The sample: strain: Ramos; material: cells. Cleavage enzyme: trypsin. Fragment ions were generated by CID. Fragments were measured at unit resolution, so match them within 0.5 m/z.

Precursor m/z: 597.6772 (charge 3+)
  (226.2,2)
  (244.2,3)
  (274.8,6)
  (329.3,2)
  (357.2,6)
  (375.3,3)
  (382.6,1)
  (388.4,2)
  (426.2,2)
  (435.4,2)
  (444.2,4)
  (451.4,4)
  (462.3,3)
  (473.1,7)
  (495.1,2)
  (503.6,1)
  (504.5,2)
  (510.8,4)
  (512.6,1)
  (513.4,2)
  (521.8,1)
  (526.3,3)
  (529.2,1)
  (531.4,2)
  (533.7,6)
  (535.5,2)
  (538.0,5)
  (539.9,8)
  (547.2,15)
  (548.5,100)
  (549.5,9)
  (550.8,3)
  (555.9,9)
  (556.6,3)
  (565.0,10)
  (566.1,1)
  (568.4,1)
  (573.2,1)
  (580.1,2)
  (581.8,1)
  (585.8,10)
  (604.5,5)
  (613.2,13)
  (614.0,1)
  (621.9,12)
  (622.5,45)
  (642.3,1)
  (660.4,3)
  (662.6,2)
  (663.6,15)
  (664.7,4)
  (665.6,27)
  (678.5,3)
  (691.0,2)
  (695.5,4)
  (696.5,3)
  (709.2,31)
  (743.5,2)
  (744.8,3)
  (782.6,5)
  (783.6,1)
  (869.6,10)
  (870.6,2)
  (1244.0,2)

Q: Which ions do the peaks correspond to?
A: [(244.2, "b3-H2O"), (274.8, "y2(2+)"), (357.2, "b4-H2O"), (375.3, "b4"), (451.4, "y1"), (462.3, "b5"), (548.5, "y2"), (555.9, "b8-H2O(2+)"), (565.0, "b8(2+)"), (621.9, "y5(2+)"), (663.6, "y3"), (664.7, "y3 13C"), (665.6, "y6(2+)"), (678.5, "b7-H2O"), (709.2, "y7(2+)")]

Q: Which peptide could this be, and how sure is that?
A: SSSISSFK[TMTpro]DPK[TMTpro]
Certainty: 0.99

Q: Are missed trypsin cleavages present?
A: Yes; the enzyme missed 1, after K8.

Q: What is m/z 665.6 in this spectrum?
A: Ion: y6(2+). m/z: 665.6. Corresponds to the last 6 residues (SFKDPK), charge 2+.